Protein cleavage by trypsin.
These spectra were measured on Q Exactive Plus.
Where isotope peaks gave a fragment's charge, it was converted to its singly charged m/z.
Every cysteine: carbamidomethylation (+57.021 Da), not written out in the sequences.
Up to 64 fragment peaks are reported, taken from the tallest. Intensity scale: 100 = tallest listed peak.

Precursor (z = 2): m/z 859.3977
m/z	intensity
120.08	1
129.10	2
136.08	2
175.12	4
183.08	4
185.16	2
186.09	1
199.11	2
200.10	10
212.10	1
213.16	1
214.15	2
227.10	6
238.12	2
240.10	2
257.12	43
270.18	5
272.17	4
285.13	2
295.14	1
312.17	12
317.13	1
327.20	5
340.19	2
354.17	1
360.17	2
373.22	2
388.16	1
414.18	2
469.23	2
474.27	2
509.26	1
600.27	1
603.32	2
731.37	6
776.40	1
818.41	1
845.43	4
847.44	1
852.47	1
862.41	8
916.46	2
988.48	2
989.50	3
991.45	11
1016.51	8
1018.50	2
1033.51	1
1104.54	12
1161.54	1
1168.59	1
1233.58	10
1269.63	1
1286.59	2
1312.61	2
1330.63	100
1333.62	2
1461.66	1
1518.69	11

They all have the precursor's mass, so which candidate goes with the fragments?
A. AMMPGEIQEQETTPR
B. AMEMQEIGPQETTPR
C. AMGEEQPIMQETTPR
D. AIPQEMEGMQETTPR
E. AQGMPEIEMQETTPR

Result: E, AQGMPEIEMQETTPR. The counts of b and y ions that match are 7 for A, 6 for B, 7 for C, 7 for D and 16 for E.

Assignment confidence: confident
What each peak is: 175.12 y1, 272.17 y2, 373.22 y3, 474.27 y4, 603.32 y5, 731.37 y6, 862.41 y7, 991.45 y8, 1104.54 y9, 1233.58 y10, 1330.63 y11, 1461.66 y12, 1518.69 y13, 200.10 b2, 257.12 b3, 388.16 b4, 1312.61 y11-18, 183.08 b2-17, 240.10 b3-17, 360.17 a4, 186.09 int QG, 199.11 int TP, 227.10 int PE, 317.13 int QGM, 340.19 int PEI, 414.18 int QGMP, 469.23 int PEIE